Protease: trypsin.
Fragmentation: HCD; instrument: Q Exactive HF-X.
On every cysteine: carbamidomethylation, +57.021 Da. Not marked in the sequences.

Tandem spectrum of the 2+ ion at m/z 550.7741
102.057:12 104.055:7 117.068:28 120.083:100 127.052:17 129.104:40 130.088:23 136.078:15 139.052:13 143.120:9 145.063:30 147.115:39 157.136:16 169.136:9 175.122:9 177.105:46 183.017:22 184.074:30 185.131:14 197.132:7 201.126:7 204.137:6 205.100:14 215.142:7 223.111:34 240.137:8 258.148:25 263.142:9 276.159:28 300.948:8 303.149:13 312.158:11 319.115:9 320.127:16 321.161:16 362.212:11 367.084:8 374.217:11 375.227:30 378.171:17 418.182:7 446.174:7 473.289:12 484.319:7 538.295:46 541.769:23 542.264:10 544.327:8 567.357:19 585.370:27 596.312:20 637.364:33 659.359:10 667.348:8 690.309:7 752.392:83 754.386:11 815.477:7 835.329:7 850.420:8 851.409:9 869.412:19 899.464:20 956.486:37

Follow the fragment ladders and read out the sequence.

The precursor has m/z 550.7741 and charge 2+, which gives a neutral mass of 1099.534 Da.

The y ions, taken from the C-terminus, build up from water plus a proton (19.018):
y1 147.115: +128.097 = K
y2 276.159: +129.044 = E
y3 375.227: +99.068 = V
y4 538.295: +163.068 = Y
y5 637.364: +99.069 = V
y6 752.392: +115.028 = D
y7 899.464: +147.072 = F
y8 956.486: +57.022 = G
MH+ minus the last y ion: 144.05 = a gap that may be G + S (this step gives no order)

Putting the steps together: {144.05}GFDVYVEK. This is not a full sequence.

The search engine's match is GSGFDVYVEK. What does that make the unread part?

144.05 Da is GS, whose residues add up to 144.053.
The whole peptide comes to 1099.519 Da, against 1099.534 measured.

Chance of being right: 0.99
Peak annotations:
102.06  imm E
117.07  a2
120.08  imm F
127.05  b2-18
129.10  y1-18
130.09  y1-17
136.08  imm Y
145.06  b2
147.12  y1
177.11  int(GF-28)
184.07  b3-18
205.10  int(GF)
258.15  y2-18
263.14  int(VY)
276.16  y2
320.13  int(GFD)
362.21  int(VYV)
375.23  y3
378.17  int(DVY)
446.17  b5-18
538.30  y4
541.77  precursor-18^2
542.26  precursor-17^2
637.36  y5
752.39  y6
899.46  y7
956.49  y8